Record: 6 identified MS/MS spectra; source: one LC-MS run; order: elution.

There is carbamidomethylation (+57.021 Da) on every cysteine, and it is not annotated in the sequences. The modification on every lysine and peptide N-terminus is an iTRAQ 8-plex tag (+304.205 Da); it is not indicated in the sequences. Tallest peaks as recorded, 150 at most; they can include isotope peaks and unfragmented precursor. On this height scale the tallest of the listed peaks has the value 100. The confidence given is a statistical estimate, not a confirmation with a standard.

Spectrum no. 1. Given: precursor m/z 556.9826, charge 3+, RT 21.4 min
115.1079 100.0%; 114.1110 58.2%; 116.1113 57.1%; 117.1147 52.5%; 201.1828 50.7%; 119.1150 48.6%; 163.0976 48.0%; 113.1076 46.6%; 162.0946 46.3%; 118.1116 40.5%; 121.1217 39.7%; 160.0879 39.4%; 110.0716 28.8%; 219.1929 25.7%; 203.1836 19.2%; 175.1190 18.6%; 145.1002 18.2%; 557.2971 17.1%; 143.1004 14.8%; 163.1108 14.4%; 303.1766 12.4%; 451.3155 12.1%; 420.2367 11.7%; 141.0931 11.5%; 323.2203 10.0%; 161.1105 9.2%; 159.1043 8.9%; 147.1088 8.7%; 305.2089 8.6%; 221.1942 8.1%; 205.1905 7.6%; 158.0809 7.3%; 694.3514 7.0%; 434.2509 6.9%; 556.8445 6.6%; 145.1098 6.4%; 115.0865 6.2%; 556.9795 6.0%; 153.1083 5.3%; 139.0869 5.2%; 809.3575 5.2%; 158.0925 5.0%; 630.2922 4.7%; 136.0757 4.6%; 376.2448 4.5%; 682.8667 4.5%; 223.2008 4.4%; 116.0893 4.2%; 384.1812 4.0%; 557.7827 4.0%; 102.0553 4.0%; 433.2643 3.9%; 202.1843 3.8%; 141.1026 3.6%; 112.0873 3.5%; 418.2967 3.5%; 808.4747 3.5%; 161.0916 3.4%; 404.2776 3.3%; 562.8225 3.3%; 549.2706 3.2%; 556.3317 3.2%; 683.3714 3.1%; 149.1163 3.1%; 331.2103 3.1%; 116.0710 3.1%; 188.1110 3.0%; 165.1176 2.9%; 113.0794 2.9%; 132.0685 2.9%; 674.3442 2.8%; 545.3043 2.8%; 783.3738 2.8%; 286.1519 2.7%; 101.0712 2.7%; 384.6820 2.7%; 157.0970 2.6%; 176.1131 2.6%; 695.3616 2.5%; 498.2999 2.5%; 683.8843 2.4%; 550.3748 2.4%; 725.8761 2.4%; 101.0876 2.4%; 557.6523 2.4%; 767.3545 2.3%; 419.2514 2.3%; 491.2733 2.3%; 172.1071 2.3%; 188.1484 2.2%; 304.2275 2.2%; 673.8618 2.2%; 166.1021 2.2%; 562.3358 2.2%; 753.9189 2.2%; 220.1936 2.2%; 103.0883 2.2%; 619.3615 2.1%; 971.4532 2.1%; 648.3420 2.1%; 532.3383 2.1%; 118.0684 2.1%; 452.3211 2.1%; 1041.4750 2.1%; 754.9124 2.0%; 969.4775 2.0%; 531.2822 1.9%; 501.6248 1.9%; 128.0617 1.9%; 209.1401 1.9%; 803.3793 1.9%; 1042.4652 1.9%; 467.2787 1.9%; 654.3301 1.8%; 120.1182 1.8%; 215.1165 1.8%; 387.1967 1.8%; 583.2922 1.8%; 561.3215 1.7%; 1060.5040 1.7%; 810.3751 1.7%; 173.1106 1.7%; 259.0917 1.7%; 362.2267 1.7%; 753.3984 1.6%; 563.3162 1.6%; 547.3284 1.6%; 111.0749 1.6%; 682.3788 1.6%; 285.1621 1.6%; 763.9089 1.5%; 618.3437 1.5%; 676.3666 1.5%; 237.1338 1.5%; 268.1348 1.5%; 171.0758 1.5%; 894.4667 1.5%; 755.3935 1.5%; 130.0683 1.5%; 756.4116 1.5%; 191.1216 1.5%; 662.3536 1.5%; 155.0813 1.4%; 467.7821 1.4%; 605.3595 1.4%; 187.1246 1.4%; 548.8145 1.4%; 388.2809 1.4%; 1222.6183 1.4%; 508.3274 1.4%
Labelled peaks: 175.1190: y1 | 303.1766: y2 | 545.3043: y4 | 674.3442: y5 | 803.3793: y6 | 618.3437: y7++ | 434.2509: b1 | 498.2999: b3++ | 562.8225: b4++ | 619.3615: b5++ | 683.8843: b6++ | 158.0925: y1-NH3 | 286.1519: y2-NH3 | 556.9795: precursor+++ | 101.0712: immonium Q | 102.0553: immonium E | 112.0873: immonium R-NH3 | 305.2089: cleaved tag | 113.1076: tag reporter | 114.1110: tag reporter | 115.1079: tag reporter | 116.1113: tag reporter | 117.1147: tag reporter | 118.1116: tag reporter | 119.1150: tag reporter | 120.1182: tag reporter | 121.1217: tag reporter
First choice: EKEELEQR [0.90]
Modifications: only the fixed ones
Precursor mass error: -2.6 ppm
Backbone bonds with an ion: 7 of 7
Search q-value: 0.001
From protein: Eukaryotic translation initiation factor 3 subunit A (EIF3A, Q14152)
Stretches of unproven order: none

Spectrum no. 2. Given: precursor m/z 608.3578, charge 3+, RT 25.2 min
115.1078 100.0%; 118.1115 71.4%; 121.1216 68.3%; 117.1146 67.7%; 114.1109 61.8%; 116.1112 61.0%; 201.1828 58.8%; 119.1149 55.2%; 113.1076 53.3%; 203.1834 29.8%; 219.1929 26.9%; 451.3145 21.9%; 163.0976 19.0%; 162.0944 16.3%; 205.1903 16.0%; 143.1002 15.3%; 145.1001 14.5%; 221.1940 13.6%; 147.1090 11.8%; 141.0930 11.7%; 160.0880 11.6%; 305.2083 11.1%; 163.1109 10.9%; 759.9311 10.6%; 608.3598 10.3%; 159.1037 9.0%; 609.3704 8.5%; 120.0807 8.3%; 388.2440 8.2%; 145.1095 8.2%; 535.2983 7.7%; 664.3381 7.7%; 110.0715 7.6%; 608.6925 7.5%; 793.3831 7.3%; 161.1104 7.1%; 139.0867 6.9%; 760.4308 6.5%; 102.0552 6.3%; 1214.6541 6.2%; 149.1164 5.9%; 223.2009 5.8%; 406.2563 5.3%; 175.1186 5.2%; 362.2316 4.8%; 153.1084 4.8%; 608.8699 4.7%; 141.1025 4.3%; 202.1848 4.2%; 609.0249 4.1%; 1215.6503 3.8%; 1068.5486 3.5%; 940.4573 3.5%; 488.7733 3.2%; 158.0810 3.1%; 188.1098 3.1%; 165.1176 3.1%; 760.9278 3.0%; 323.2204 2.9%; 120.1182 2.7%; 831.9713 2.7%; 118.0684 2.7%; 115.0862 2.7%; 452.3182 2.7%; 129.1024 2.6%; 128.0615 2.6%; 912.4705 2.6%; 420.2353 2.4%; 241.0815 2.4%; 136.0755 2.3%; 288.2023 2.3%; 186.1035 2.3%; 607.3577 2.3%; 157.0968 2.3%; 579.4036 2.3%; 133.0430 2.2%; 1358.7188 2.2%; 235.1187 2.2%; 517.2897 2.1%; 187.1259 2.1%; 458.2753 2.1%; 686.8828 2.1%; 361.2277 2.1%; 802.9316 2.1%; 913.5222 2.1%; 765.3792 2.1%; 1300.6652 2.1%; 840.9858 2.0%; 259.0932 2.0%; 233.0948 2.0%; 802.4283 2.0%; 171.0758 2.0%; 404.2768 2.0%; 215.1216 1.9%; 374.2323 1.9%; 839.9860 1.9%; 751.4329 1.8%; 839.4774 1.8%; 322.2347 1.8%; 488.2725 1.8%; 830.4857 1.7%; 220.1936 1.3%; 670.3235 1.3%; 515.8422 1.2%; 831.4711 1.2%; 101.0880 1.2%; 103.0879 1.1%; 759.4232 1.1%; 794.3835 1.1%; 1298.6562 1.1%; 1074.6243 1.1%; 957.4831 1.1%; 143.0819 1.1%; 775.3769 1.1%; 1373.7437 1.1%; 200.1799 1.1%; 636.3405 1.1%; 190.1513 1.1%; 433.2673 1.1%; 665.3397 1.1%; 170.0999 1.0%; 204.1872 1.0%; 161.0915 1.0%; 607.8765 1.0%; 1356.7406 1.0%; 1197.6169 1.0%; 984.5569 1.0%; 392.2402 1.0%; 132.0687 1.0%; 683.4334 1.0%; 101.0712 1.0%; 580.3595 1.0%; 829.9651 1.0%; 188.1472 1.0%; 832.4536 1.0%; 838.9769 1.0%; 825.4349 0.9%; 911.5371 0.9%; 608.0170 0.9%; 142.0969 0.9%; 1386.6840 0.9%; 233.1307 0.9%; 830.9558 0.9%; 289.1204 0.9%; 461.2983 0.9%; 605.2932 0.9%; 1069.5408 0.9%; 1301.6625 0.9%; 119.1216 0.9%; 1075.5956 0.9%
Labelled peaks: 451.3145: y1 | 515.8422: y3++ | 580.3595: y4++ | 406.2563: b1 | 535.2983: b2 | 664.3381: b3 | 793.3831: b4 | 940.4573: b5 | 686.8828: b6++ | 517.2897: b2-H2O | 775.3769: b4-H2O | 636.3405: a3 | 608.3598: precursor+++ | 102.0552: immonium E | 305.2083: cleaved tag | 113.1076: tag reporter | 114.1109: tag reporter | 115.1078: tag reporter | 116.1112: tag reporter | 117.1146: tag reporter | 118.1115: tag reporter | 119.1149: tag reporter | 119.1216: tag reporter | 120.1182: tag reporter | 121.1216: tag reporter | 452.3182: y1 M+1 | 608.6925: precursor+++ M+1 | 609.0249: precursor+++ M+2 | 665.3397: b3 M+1 | 794.3835: b4 M+1
First choice: TEEEFKK [0.90]
Modifications: only the fixed ones
Precursor mass error: -4.9 ppm
Backbone bonds with an ion: 6 of 6
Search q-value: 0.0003
Stretches of unproven order: none

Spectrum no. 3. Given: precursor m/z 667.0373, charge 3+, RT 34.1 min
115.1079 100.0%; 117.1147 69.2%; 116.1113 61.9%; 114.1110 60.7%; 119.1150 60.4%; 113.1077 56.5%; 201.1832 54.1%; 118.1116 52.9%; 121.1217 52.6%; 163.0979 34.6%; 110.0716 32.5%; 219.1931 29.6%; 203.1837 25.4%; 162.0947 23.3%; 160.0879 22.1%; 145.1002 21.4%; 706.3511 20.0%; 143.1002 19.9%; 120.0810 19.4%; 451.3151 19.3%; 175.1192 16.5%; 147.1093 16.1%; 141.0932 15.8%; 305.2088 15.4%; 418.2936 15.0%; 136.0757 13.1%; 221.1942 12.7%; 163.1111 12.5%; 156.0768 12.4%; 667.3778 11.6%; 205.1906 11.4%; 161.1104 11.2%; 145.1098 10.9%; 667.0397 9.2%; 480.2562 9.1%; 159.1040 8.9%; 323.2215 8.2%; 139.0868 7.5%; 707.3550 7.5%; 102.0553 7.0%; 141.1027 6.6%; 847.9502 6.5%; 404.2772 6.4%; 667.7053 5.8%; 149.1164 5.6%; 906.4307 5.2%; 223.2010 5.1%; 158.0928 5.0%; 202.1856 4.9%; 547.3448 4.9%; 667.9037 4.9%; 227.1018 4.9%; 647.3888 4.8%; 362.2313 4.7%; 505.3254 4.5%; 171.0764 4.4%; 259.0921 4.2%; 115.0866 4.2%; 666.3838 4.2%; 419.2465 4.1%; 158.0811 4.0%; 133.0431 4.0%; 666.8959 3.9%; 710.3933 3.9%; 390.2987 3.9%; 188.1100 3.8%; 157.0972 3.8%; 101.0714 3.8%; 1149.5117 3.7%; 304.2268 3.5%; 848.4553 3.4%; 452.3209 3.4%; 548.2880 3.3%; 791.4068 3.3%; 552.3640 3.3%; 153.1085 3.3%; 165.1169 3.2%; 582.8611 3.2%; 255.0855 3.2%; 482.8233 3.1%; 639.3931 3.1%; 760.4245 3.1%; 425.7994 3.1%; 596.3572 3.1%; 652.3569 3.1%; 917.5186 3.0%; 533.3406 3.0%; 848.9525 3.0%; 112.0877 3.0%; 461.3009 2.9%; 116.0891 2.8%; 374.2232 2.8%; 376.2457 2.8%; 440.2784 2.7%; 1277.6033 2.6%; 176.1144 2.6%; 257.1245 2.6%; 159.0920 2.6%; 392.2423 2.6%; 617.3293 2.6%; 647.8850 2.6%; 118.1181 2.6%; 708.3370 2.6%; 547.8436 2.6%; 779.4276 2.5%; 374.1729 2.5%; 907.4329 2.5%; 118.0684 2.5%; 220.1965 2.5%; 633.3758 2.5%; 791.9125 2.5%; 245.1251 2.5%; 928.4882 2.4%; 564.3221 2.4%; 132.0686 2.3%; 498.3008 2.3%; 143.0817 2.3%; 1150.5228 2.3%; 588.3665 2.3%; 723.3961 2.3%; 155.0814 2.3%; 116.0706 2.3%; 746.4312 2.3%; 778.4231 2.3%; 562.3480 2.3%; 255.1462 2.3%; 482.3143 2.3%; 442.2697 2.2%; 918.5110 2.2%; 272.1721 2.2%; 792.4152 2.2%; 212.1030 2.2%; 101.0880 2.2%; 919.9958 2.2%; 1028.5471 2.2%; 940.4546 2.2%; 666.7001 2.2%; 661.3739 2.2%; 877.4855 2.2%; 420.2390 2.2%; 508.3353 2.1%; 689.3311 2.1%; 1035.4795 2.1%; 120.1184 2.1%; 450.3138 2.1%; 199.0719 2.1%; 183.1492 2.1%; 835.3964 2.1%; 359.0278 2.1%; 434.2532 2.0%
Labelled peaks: 175.1192: y1 | 480.2562: y4 | 706.3511: y6 | 835.3964: y7 | 906.4307: y8 | 1035.4795: y9 | 1149.5117: y10 | 791.4068: y11++ | 418.2936: b1 | 425.7994: b2++ | 482.8233: b3++ | 547.3448: b4++ | 582.8611: b5++ | 647.3888: b6++ | 760.4245: b8++ | 158.0928: y1-NH3 | 245.1251: y2-NH3 | 689.3311: y6-NH3 | 390.2987: a1 | 661.3739: precursor-NH3+++ | 667.0397: precursor+++ | 102.0553: immonium E | 112.0877: immonium R-NH3 | 113.1077: tag reporter | 114.1110: tag reporter | 115.1079: tag reporter | 116.1113: tag reporter | 117.1147: tag reporter | 118.1116: tag reporter | 118.1181: tag reporter | 119.1150: tag reporter | 120.1184: tag reporter | 121.1217: tag reporter | 547.8436: b4++ M+1 | 647.8850: b6++ M+1 | 667.3778: precursor+++ M+1 | 707.3550: y6 M+1 | 791.9125: y11++ M+1 | 792.4152: y11++ M+2 | 907.4329: y8 M+1 | 1150.5228: y10 M+1
First choice: IKNEAEPEFASR [0.90]
Modifications: only the fixed ones
Precursor mass error: -4.7 ppm
Backbone bonds with an ion: 8 of 11
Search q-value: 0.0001
From protein: Dystrophin (DMD, P11532)
Stretches of unproven order: P7-E8, F9-S11

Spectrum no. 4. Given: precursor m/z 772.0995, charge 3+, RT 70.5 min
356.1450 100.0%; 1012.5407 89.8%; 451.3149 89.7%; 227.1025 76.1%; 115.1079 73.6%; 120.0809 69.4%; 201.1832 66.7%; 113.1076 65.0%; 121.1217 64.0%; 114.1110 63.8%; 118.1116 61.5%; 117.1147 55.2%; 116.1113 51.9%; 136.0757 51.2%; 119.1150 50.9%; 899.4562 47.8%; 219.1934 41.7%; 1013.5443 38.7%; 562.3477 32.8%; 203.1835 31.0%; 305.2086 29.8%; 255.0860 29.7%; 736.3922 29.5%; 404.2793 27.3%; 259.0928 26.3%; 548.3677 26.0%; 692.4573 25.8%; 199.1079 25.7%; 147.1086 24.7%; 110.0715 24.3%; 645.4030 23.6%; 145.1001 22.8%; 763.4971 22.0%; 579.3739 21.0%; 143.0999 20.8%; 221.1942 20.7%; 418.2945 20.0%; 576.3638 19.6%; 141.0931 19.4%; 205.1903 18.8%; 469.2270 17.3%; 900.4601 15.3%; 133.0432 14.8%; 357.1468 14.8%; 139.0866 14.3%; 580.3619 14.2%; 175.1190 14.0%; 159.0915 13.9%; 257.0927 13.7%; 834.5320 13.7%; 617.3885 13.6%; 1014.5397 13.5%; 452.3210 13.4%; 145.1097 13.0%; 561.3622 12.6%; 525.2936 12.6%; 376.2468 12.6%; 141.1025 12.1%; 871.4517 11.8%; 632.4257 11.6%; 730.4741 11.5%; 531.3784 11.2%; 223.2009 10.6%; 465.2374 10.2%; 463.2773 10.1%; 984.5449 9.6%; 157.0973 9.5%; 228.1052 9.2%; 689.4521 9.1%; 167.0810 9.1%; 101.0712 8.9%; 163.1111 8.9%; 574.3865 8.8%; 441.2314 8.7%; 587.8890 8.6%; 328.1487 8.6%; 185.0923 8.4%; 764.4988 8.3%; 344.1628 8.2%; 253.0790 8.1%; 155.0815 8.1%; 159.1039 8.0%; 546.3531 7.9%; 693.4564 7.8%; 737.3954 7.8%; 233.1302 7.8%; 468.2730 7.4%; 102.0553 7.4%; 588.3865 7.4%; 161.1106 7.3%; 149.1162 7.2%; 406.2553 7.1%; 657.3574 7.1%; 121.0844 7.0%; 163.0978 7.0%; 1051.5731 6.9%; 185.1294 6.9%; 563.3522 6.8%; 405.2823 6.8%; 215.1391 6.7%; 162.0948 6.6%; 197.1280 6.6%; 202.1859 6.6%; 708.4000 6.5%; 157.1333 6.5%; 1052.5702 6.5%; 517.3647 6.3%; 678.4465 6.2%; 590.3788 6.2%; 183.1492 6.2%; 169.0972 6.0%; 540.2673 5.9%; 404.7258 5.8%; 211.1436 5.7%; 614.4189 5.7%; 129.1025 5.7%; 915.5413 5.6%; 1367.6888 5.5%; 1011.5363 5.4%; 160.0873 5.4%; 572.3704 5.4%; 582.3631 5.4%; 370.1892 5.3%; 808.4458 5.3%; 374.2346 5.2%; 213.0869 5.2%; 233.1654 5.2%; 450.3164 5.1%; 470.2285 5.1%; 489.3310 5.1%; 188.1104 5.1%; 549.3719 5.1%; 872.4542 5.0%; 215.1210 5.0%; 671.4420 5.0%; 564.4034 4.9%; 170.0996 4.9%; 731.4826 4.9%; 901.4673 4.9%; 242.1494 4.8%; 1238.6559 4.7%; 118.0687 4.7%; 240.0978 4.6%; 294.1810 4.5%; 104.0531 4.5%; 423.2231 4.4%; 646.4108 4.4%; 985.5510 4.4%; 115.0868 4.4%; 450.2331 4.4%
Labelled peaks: 451.3149: y1 | 579.3739: y2 | 692.4573: y3 | 763.4971: y4 | 834.5320: y5 | 406.2553: b1 | 463.2773: b2 | 576.3638: b3 | 736.3922: b4 | 899.4562: b5 | 1012.5407: b6 | 561.3622: y2-H2O | 562.3477: y2-NH3 | 548.3677: a3 | 708.4000: a4 | 984.5449: a6 | 356.1450: PEE internal | 469.2270: LPEE internal | 540.2673: PEELA internal | 101.0712: immonium Q | 102.0553: immonium E | 133.0432: immonium C(cam) | 136.0757: immonium Y | 305.2086: cleaved tag | 113.1076: tag reporter | 114.1110: tag reporter | 115.1079: tag reporter | 116.1113: tag reporter | 117.1147: tag reporter | 118.1116: tag reporter | 119.1150: tag reporter | 121.1217: tag reporter | 357.1468: PEE internal M+1 | 452.3210: y1 M+1 | 470.2285: LPEE internal M+1 | 549.3719: a3 M+1 | 563.3522: y2-NH3 M+1 | 693.4564: y3 M+1 | 737.3954: b4 M+1 | 764.4988: y4 M+1 | 900.4601: b5 M+1 | 901.4673: b5 M+2 | 985.5510: a6 M+1 | 1013.5443: b6 M+1 | 1014.5397: b6 M+2
First choice: TGLCYLPEELAALQK [0.99]
Modifications: only the fixed ones
Precursor mass error: -4.2 ppm
Backbone bonds with an ion: 11 of 14
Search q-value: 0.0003
From protein: Protein flightless-1 homolog (FLII, Q13045)
Stretches of unproven order: P7-L10

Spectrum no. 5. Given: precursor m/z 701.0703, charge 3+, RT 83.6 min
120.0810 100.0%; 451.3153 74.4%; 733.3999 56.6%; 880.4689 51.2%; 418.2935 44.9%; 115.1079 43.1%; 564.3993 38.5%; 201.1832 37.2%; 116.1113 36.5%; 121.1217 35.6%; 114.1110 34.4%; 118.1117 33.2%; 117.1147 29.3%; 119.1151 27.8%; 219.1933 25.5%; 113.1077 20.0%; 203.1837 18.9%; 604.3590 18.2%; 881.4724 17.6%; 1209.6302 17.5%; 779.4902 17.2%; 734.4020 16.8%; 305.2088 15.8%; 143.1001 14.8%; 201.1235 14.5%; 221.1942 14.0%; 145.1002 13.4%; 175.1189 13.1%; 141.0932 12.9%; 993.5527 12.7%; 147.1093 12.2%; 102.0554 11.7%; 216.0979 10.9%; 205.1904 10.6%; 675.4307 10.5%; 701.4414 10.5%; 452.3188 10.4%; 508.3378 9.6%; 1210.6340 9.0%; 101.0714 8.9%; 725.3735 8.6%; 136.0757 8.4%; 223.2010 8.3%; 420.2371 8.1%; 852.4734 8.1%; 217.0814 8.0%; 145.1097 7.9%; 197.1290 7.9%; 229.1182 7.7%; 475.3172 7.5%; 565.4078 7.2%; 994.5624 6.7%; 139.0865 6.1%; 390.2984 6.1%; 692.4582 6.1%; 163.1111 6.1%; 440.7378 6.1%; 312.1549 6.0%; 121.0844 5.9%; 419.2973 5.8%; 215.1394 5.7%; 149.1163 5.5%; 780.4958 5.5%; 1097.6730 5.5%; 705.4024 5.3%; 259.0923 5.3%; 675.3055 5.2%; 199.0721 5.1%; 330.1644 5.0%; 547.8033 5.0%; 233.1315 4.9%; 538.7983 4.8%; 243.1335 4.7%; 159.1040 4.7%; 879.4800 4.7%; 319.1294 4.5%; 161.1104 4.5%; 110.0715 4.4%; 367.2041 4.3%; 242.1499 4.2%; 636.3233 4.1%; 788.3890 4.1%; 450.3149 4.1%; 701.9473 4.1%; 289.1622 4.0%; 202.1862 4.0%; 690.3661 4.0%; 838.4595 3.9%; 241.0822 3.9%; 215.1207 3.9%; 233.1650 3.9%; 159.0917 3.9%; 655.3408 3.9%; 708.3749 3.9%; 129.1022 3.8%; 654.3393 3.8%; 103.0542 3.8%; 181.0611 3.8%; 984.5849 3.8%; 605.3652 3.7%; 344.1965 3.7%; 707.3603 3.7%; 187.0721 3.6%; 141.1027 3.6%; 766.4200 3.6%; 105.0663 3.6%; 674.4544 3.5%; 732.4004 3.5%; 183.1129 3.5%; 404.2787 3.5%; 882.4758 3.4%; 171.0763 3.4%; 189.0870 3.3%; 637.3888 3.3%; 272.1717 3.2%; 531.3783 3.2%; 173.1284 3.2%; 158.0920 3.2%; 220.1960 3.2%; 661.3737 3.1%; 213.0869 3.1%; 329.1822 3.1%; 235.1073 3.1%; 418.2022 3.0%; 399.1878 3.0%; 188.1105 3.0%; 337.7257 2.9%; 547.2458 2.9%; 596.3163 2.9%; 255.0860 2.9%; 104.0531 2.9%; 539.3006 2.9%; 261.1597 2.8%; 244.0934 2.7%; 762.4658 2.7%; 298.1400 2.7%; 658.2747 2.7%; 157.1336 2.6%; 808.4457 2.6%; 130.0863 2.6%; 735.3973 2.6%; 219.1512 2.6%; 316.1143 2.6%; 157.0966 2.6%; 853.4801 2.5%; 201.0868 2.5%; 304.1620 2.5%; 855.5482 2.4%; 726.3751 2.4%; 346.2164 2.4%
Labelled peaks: 451.3153: y1 | 564.3993: y2 | 692.4582: y3 | 779.4902: y4 | 418.2935: b1 | 475.3172: b2 | 604.3590: b3 | 733.3999: b4 | 880.4689: b5 | 993.5527: b6 | 1209.6302: b8 | 675.4307: y3-NH3 | 762.4658: y4-NH3 | 390.2984: a1 | 705.4024: a4 | 852.4734: a5 | 312.1549: LTD-H2O internal | 316.1143: GEE internal | 329.1822: LSQ internal | 330.1644: LTD internal | 101.0714: immonium Q | 102.0554: immonium E | 305.2088: cleaved tag | 113.1077: tag reporter | 114.1110: tag reporter | 115.1079: tag reporter | 116.1113: tag reporter | 117.1147: tag reporter | 118.1117: tag reporter | 119.1151: tag reporter | 121.1217: tag reporter | 419.2973: b1 M+1 | 452.3188: y1 M+1 | 565.4078: y2 M+1 | 605.3652: b3 M+1 | 734.4020: b4 M+1 | 780.4958: y4 M+1 | 853.4801: a5 M+1 | 881.4724: b5 M+1 | 882.4758: b5 M+2 | 994.5624: b6 M+1 | 1210.6340: b8 M+1
First choice: IGEEFLTDLSQLK [0.99]
Modifications: only the fixed ones
Precursor mass error: -1.8 ppm
Backbone bonds with an ion: 11 of 12
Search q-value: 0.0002
From protein: Glycogen phosphorylase, brain form (PYGB, P11216)
Stretches of unproven order: T7-D8

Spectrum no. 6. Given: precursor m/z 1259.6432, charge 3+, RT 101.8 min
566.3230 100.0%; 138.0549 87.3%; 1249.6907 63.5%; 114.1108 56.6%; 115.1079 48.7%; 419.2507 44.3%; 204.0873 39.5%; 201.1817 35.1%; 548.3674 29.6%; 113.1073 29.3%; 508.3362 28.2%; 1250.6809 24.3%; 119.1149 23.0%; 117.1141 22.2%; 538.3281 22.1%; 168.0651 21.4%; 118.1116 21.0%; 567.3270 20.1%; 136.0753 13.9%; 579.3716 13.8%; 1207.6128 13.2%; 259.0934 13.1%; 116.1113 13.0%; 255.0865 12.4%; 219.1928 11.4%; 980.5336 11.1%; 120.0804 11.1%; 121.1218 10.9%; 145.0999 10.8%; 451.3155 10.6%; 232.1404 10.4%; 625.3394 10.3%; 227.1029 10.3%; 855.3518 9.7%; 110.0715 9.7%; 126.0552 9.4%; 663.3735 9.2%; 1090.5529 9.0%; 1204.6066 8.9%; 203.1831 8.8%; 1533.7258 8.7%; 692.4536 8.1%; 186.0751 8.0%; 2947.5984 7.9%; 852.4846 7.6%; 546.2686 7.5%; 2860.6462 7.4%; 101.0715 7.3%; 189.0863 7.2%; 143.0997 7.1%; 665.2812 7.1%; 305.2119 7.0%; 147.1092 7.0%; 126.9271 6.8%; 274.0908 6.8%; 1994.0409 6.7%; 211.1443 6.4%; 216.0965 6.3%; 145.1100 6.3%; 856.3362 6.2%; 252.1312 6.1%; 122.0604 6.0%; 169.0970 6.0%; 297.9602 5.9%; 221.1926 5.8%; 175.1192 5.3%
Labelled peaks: 451.3155: y1 | 508.3362: y2 | 579.3716: y3 | 692.4536: y4 | 852.4846: y5 | 980.5336: y6 | 1249.6907: y9 | 625.3394: y9++ | 419.2507: b1 | 566.3230: b2 | 663.3735: b3 | 1090.5529: b7 | 1533.7258: b12 | 538.3281: a2 | 169.0970: PA internal | 189.0863: TS internal | 211.1443: LP internal | 216.0965: SQ internal | 101.0715: immonium Q | 136.0753: immonium Y | 305.2119: cleaved tag | 113.1073: tag reporter | 114.1108: tag reporter | 115.1079: tag reporter | 116.1113: tag reporter | 117.1141: tag reporter | 118.1116: tag reporter | 119.1149: tag reporter | 121.1218: tag reporter | 567.3270: b2 M+1
First choice: NFPPSQDASGDLYTTSSQLTLPATQCLAGK [0.90]
Modifications: only the fixed ones
Precursor mass error: -2.9 ppm
Backbone bonds with an ion: 12 of 29
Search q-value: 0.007
From protein: Immunoglobulin heavy constant alpha 1 (IGHA1, P01876)
Stretches of unproven order: P4-D7, A8-L12, Y13-L21, P22-T24

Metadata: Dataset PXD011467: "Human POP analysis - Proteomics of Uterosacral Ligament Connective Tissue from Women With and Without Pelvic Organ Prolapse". The biological source of the sample is Homo sapiens. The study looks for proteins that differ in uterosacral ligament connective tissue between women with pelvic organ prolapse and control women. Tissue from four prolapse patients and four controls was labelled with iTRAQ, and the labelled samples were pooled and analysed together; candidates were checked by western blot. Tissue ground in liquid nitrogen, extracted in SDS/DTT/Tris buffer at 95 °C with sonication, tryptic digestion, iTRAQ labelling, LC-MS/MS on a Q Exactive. Sample details: material: uterosacral ligament connective tissue. The protease used was trypsin. What were the spectra measured on? Q Exactive.